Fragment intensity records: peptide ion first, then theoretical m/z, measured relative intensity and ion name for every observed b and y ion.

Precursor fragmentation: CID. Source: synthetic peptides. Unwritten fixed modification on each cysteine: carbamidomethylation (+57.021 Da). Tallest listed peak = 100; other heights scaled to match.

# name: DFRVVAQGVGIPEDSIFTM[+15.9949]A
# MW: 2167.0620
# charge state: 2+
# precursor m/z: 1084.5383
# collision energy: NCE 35
mass	Int.	label
1142.632	100	b11
1026.445	92	y9
972.526	18	b9
1196.550	13	y11
816.436	7	b7
1040.014	7	b19++
1352.640	6	y13
1683.870	6	b16
617.341	5	b5
1551.736	4	y15
1029.548	4	b10
1830.938	3	b17
688.378	3	b6
485.206	2	y4
1368.727	2	b13
1139.529	2	y10
873.458	2	b8
1483.754	2	b14
1480.699	2	y14
966.497	2	b18++
953.491	2	y18++
1295.619	1	y12
685.323	1	y6
1570.786	1	b15
1931.986	1	b18
338.138	1	y3
518.272	1	b4
419.204	1	b3
800.349	1	y7
1650.804	1	y16
915.973	1	b17++
598.291	1	y5
1239.684	1	b12
1749.873	1	y17
929.392	1	y8
842.439	1	b16++
620.346	1	b12++
515.277	1	b10++
742.381	1	b14++
1905.974	1	y18
END

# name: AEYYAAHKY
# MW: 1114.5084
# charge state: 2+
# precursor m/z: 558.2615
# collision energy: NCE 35
mass	Int.	label
458.222	100	y7++
915.436	44	y7
752.373	43	y6
589.309	40	y5
518.272	21	y4
310.176	18	y2
201.087	17	b2
364.150	17	b3
806.347	16	b7
447.235	13	y3
522.743	10	y8++
934.442	9	b8
467.725	8	b8++
527.214	6	b4
598.251	5	b5
669.288	5	b6
376.690	3	y6++
182.081	3	y1
1044.479	1	y8
295.158	1	y5++
END

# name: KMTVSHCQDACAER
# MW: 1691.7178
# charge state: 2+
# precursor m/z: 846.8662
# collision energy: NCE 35
mass	Int.	label
606.266	100	y5
1233.474	65	y10
1009.383	60	y8
1087.466	56	b9
782.819	56	y13++
1146.442	47	y9
717.298	36	y12++
684.350	19	b6
721.293	18	y6
1332.542	15	y11
1518.613	12	b13
666.775	12	y11++
535.229	10	y4
617.240	9	y10++
1158.503	8	b10
1433.590	8	y12
547.291	7	b5
573.724	6	y9++
972.439	6	b8
1389.571	5	b12
460.259	5	b4
375.199	4	y3
425.180	4	y7++
759.810	4	b13++
1318.534	3	b11
304.162	2	y2
260.143	2	b2
361.190	2	b3
486.723	2	b8++
579.755	1	b10++
505.195	1	y8++
849.352	1	y7
END

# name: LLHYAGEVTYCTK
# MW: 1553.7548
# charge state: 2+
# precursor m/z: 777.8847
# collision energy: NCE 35
mass	Int.	label
664.801	100	y11++
1028.472	45	y9
1191.535	43	y10
957.435	36	y8
364.234	17	b3
598.335	17	b5
672.302	11	y5
527.298	10	b4
883.467	9	b8
721.343	9	y12++
571.254	7	y4
655.356	7	b6
771.371	6	y6
900.413	5	y7
984.515	5	b9
408.191	4	y3
1147.578	4	b10
1328.594	4	y11
1307.609	3	b11
784.399	2	b7
442.237	2	b8++
1408.657	1	b12
704.832	1	b12++
492.761	1	b9++
596.271	1	y10++
248.160	1	y2
654.308	1	b11++
574.293	1	b10++
386.189	1	y6++
514.740	1	y9++
328.182	1	b6++
479.221	1	y8++
450.710	1	y7++
227.175	1	b2
1441.678	1	y12
END

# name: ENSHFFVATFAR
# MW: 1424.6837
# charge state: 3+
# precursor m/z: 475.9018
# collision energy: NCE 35
mass	Int.	label
466.717	100	b8++
565.309	82	y5
494.272	78	y4
393.224	58	y3
431.198	36	b7++
468.184	29	b4
283.158	27	y5++
247.640	16	y4++
517.241	14	b9++
664.378	14	y6
246.156	12	y2
591.806	9	y10++
175.119	8	y1
332.692	7	y6++
548.290	7	y9++
861.389	6	b7
381.664	6	b6++
626.293	5	b11++
648.828	4	y11++
615.252	4	b5
762.321	4	b6
244.093	4	b2
406.227	3	y7++
932.426	3	b8
590.775	2	b10++
197.116	2	y3++
234.596	1	b4++
308.130	1	b5++
331.125	1	b3
1033.474	1	b9
END

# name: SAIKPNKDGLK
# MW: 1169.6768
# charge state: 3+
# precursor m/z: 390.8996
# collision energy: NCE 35
mass	Int.	label
506.811	100	y9++
542.330	19	y10++
771.436	14	y7
159.076	13	b2
159.113	13	y3++
450.269	11	y8++
317.218	6	y3
427.740	6	b8++
432.245	5	y4
512.793	4	b10++
272.160	3	b3
370.227	3	b7++
147.113	2	y1
280.674	1	y5++
611.351	1	b6
560.340	1	y5
400.255	1	b4
386.222	1	y7++
260.197	1	y2
249.158	1	b5++
306.179	1	b6++
497.308	1	b5
674.383	1	y6
854.473	1	b8
739.446	1	b7
899.531	1	y8
END

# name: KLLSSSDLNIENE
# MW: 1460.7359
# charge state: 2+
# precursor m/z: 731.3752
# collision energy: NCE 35
mass	Int.	label
1071.604	100	b10
1200.647	70	b11
657.849	62	b12++
844.477	43	b8
958.520	38	b9
262.103	19	y2
618.273	19	y5
391.146	17	y3
1107.480	16	y10
504.230	12	y4
355.270	11	b3
600.827	10	b11++
536.306	8	b10++
616.366	7	b6
442.302	5	b4
529.334	5	b5
846.384	5	y7
933.416	5	y8
1020.448	5	y9
1220.564	4	y11
1314.690	3	b12
479.764	1	b9++
242.186	1	b2
1333.648	1	y12
731.357	1	y6
731.393	1	b7
366.200	1	b7++
END

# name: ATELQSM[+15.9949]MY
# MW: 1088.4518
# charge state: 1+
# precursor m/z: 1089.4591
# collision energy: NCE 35
mass	Int.	label
908.385	100	b8
777.345	39	b7
788.332	30	y6
675.248	24	y5
547.189	20	y4
543.277	17	b5
630.309	12	b6
917.374	10	y7
415.219	8	b4
460.157	5	y3
1018.422	1	y8
313.122	1	y2
302.135	1	b3
END

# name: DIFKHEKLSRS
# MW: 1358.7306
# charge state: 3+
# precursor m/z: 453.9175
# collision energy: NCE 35
mass	Int.	label
566.317	100	y9++
428.735	29	y7++
462.267	17	y4
492.783	10	y8++
229.118	7	b2
349.183	6	y3
856.464	6	y7
590.362	6	y5
295.685	4	y5++
360.206	4	y6++
627.851	4	b10++
770.383	3	b6
719.405	3	y6
385.695	3	b6++
506.285	3	b8++
376.187	2	b3
641.341	1	b5
622.859	1	y10++
549.801	1	b9++
504.282	1	b4
262.151	1	y2
321.174	1	b5++
449.743	1	b7++
175.095	1	y3++
898.478	1	b7
984.559	1	y8
END

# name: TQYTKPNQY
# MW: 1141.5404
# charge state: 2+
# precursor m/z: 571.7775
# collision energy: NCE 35
mass	Int.	label
913.441	100	y7
230.114	43	b2
521.235	29	y4
521.254	29	y8++
750.378	27	y6
393.177	20	b3
481.241	12	b8++
494.225	11	b4
649.330	11	y5
622.320	11	b5
961.474	8	b8
833.415	7	b7
182.081	3	y1
310.140	2	y2
457.224	1	y7++
424.183	1	y3
719.372	1	b6
417.211	1	b7++
1041.500	1	y8
END

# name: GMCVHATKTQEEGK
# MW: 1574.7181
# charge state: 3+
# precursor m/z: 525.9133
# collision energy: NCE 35
mass	Int.	label
694.335	100	y12++
614.320	46	y11++
564.786	41	y10++
686.803	31	b12++
349.100	12	b3
691.326	11	y6
496.256	11	y9++
204.134	11	y2
460.738	8	y8++
622.282	7	b11++
757.312	6	b7
585.227	6	b5
656.264	6	b6
189.069	6	b2
715.314	4	b13++
333.177	4	y3
493.731	4	b9++
462.219	4	y4
590.278	3	y5
885.407	3	b8
443.207	3	b8++
448.168	3	b4
410.214	3	y7++
346.167	3	y6++
991.505	2	y9
920.468	2	y8
819.421	2	y7
759.856	1	y13++
986.455	1	b9
1128.564	1	y10
379.160	1	b7++
295.643	1	y5++
328.636	1	b6++
END

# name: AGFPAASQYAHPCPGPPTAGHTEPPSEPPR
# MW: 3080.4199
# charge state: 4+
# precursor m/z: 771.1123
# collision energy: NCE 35
mass	Int.	label
936.105	100	y27+++
856.396	51	y24+++
880.075	35	y25+++
903.754	27	y26+++
706.666	11	y20+++
827.385	10	y23+++
515.261	6	b6
784.699	5	y22+++
730.345	5	y21+++
730.352	5	b8
779.405	4	y7
660.979	4	y19+++
444.224	4	b5
862.424	4	y17++
813.897	4	y16++
276.134	3	b3
369.224	2	y3
990.965	2	y19++
964.452	2	b10
390.206	2	y7++
373.187	2	b4
679.801	2	b13++
985.128	2	y28+++
575.285	2	y17+++
908.447	1	y8
599.786	1	b12++
602.291	1	y11++
602.293	1	b7
905.075	1	b27+++
1101.511	1	b11
893.415	1	b9
1009.495	1	y9
682.352	1	y6
736.860	1	y14++
573.781	1	y10++
1203.575	1	y11
585.299	1	y5
425.542	1	y12+++
728.327	1	b14++
691.651	1	b21+++
1152.019	1	b23++
853.891	1	b17++
1004.135	1	y29+++
942.439	1	y18++
637.810	1	y12++
1146.554	1	y10
805.364	1	b16++
1095.013	1	y21++
542.934	1	y16+++
551.259	1	b11++
1274.612	1	y12
969.777	1	b29+++
1240.574	1	y23++
833.050	1	b25+++
293.153	1	y5++
1358.595	1	b13
401.863	1	y11+++
688.334	1	y13++
1375.660	1	y13
498.267	1	y4
END

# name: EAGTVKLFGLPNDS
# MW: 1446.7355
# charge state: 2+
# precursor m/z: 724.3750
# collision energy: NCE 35
mass	Int.	label
432.173	100	y4
1016.578	88	b10
846.472	20	b8
671.854	15	b13++
602.278	15	y6
990.525	9	y9
699.404	7	b7
545.257	7	y5
545.301	7	y10++
749.346	7	y7
903.493	6	b9
1089.594	5	y10
862.430	4	y8
458.225	3	b5
624.335	2	y12++
614.340	2	b12++
1247.663	1	y12
586.320	1	b6
335.120	1	y3
557.319	1	b11++
359.156	1	b4
1190.642	1	y11
1227.673	1	b12
1113.630	1	b11
595.824	1	y11++
258.108	1	b3
221.077	1	y2
350.205	1	b7++
1318.700	1	y13
452.250	1	b9++
END

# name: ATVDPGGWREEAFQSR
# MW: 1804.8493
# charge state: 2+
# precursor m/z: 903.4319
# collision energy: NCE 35
mass	Int.	label
710.342	100	y12++
608.315	2	y5
1198.549	1	b11
737.358	1	y6
866.400	1	y7
633.305	1	y10++
1069.506	1	b10
537.278	1	y4
604.794	1	y9++
784.362	1	b8
940.464	1	b9
511.754	1	y8++
817.390	1	y14++
1416.654	1	b13
390.210	1	y3
1631.745	1	b15
767.855	1	y13++
1269.586	1	b12
816.376	1	b15++
1544.713	1	b14
1633.772	1	y14
708.831	1	b13++
1208.581	1	y9
1022.501	1	y8
262.151	1	y2
387.187	1	b4
635.297	1	b12++
598.283	1	b7
484.240	1	b5
272.160	1	b3
541.262	1	b6
1265.602	1	y10
1322.624	1	y11
1419.676	1	y12
535.257	1	b10++
1534.703	1	y13
END